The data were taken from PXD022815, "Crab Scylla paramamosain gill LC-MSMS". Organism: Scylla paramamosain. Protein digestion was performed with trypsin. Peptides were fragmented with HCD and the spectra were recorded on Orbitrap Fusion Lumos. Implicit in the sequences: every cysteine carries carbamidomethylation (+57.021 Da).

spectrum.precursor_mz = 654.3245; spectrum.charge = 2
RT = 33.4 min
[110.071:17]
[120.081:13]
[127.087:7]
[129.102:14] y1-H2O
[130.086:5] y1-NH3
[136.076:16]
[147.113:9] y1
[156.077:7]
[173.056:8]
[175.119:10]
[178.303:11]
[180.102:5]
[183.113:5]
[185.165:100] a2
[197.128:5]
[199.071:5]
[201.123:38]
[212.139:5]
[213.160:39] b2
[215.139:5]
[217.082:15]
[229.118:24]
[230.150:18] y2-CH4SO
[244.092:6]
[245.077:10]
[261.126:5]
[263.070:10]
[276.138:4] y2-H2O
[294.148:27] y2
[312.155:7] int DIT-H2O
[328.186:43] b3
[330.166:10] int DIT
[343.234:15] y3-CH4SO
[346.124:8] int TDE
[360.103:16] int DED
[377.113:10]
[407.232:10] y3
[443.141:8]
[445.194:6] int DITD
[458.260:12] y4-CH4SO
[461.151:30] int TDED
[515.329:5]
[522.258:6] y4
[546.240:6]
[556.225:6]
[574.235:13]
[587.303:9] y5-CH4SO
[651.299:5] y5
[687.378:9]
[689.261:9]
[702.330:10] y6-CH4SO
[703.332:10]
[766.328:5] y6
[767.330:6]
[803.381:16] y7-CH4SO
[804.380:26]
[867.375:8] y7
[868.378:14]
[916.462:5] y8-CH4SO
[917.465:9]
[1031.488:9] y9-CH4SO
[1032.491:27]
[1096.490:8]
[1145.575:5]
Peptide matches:
1. VLDITDEDLM[Oxidation]K (0.99)
Intensity explained: 53%
From protein: 60S acidic ribosomal protein P0 (O3P69_020150, A0AAW0TK62)
Observed mass: 1306.634 Da
Order not fixed by the main ion series: V1-L2